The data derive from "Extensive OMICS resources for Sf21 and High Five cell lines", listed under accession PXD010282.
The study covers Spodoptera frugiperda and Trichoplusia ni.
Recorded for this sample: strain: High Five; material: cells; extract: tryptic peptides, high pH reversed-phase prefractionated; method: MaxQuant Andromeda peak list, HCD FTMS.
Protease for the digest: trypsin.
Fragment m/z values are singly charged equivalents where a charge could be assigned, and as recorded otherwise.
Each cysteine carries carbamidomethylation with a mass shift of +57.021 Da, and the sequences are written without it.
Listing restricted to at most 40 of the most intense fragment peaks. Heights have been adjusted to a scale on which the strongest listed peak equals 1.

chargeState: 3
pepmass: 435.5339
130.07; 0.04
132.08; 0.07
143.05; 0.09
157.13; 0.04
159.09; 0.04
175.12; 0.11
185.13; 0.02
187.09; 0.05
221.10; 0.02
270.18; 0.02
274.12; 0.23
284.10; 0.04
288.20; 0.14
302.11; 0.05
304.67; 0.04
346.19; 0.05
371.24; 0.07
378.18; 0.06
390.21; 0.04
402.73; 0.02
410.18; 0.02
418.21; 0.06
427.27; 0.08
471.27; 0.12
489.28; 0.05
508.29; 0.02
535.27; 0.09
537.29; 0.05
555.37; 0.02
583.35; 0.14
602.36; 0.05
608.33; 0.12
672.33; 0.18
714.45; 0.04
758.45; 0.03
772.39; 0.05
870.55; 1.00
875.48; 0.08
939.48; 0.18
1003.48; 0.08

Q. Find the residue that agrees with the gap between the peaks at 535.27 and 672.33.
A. Peak-to-peak difference 137.06; matches histidine (H), residue mass 137.06.

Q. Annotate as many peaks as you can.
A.
  274.12 a2
  939.48 y9-64
  672.33 y6
  608.33 y6-64
  471.27 y5-64
  175.12 y1
  535.27 y5
  1003.48 y9
  378.18 y7-64^2
  302.11 b2
  159.09 Imm-W
  284.10 b2-18
  410.18 y7^2

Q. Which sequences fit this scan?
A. DWALM[Oxidation]HGVGM[Oxidation]R [confident, 99%]

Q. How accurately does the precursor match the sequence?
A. Theoretical m/z 435.5340; mass error -0.2 ppm.

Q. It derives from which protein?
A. Glutathione synthetase (LOC113494305, A0A7E5VJC9, Trichoplusia ni), residues 28 to 38.

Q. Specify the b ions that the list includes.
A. b2.

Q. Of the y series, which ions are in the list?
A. y1, y5, y6, y7 and y9.